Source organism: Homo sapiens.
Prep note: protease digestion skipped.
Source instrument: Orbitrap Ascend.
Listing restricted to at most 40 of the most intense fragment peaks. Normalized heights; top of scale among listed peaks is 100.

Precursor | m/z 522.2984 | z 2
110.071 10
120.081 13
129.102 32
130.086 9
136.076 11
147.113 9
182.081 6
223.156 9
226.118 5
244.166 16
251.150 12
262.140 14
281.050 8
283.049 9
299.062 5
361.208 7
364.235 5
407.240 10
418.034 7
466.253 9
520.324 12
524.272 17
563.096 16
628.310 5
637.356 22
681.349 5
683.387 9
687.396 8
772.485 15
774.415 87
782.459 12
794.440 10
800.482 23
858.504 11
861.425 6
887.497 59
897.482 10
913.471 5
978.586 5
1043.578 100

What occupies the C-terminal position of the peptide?
The residue is lysine (K).

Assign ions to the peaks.
110.071 = immonium H | 129.102 = a2 | 130.086 = y1-NH3 | 136.076 = immonium Y | 147.113 = y1 | 223.156 = internal-IH-CO | 251.150 = internal-IH | 262.140 = y2 | 361.208 = y3 | 364.235 = internal-IHI | 407.240 = b4 | 520.324 = b5 | 524.272 = y4 | 637.356 = y5 | 683.387 = b6 | 774.415 = y6 | 782.459 = b7 | 887.497 = y7 | 897.482 = b8

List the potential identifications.
GVIHIYVDK (almost certain)

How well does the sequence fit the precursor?
The calculated m/z comes out at 522.2978, for an error of +1.1 ppm.

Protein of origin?
RNA-binding protein 39 (RBM39, Q14498), residues 459 to 467.

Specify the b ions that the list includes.
b4, b5, b6, b7 and b8.